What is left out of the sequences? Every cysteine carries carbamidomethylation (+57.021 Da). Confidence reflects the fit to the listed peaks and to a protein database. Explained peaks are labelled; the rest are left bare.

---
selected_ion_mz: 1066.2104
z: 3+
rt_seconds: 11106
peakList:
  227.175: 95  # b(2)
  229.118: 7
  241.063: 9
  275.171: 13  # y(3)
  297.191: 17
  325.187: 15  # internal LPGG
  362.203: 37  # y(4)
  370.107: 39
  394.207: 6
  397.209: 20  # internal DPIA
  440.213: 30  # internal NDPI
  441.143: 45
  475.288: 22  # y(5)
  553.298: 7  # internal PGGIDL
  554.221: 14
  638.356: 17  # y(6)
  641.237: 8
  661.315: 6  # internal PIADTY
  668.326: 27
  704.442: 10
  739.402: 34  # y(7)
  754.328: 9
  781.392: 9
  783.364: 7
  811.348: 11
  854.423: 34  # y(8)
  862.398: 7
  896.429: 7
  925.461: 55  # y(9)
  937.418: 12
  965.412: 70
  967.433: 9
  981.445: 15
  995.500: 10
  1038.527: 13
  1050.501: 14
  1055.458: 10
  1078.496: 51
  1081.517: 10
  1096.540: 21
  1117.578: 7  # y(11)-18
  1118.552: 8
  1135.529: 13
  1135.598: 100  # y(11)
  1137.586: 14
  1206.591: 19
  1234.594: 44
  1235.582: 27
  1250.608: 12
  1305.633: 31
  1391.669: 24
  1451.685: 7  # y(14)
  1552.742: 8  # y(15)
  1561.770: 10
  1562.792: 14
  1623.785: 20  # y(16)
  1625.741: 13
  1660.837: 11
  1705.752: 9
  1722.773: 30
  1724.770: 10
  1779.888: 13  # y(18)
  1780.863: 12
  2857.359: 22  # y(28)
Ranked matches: {"LLLPGGIDLDCHIGVATSNDPIADTYLSAGK": "99%"}
Molecular formula: C140H226N36O47S; Intensity explained: 42%; Bonds covered: 14 of 30; From protein: dihydropyrimidinase (A0A3Q0KI64); Species: Schistosoma mansoni; Observed mass: 3195.609 Da

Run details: The sample is from Schistosoma mansoni. Sample details: material: male head; time: adult, 45 days after mouse infection; sex: male. The digestion used trypsin.